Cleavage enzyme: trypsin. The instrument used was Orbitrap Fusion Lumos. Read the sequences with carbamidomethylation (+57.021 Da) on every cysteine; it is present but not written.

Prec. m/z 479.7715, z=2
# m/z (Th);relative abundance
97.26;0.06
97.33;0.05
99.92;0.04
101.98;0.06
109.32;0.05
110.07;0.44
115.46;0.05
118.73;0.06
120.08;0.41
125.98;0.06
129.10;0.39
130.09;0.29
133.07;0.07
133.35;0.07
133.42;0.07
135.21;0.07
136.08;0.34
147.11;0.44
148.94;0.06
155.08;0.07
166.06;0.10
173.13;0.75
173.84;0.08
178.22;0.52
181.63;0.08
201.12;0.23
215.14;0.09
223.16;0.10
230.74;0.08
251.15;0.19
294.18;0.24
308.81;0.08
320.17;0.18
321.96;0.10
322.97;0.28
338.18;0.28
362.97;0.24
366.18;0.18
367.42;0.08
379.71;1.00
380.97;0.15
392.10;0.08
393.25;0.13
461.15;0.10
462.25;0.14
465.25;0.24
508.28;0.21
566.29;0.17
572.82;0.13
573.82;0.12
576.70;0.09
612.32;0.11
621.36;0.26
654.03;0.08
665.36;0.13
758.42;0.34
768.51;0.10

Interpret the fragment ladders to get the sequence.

From precursor m/z 479.7715 and charge 2+, the neutral mass comes to 957.528 Da.

y fragments, read from the C-terminus, starting with one water and one proton (19.018):
y1 147.11: +128.09 = K
y2 294.18: +147.07 = F
y3 393.25: +99.07 = V
y4 508.28: +115.03 = D
y5 621.36: +113.08 = L/I
y6 758.42: +137.06 = H
Difference between MH+ and the last y ion: 200.12 = tentatively L/I + S, or T + V, order unknown

The b series goes from the N-terminus, and its starting value is a proton (1.007):
b2 201.12: +200.11 = tentatively L/I + S, or T + V, order unknown
b3 338.18: +137.06 = H
b5 566.29: +228.11 = tentatively D + L/I, or E + V, or M + P, order unknown
b6 665.36: +99.07 = V
Step from the last b ion to MH+ less water: 275.17 = tentatively F + K, order unknown

Together the steps give [gap 200.11]HLDVFK, with each open stretch written as its mass. Any L could be I.

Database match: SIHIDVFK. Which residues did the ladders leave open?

200.11 = SI (calculated 200.116)
The whole peptide comes to 957.528 Da, against 957.528 measured.

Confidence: confident
Ions assigned: y6^2 = 379.71; a2 = 173.13; y1 = 147.11; immonium H = 110.07; immonium F = 120.08; y1-H2O = 129.10; y6 = 758.42; y1-NH3 = 130.09; b3 = 338.18; y5 = 621.36; internal HIDV = 465.25; y2 = 294.18; b2 = 201.12; y4 = 508.28; internal IH = 251.15; internal HID = 366.18; b3-H2O = 320.17; b5 = 566.29; b6 = 665.36; y3 = 393.25; internal IH-CO = 223.16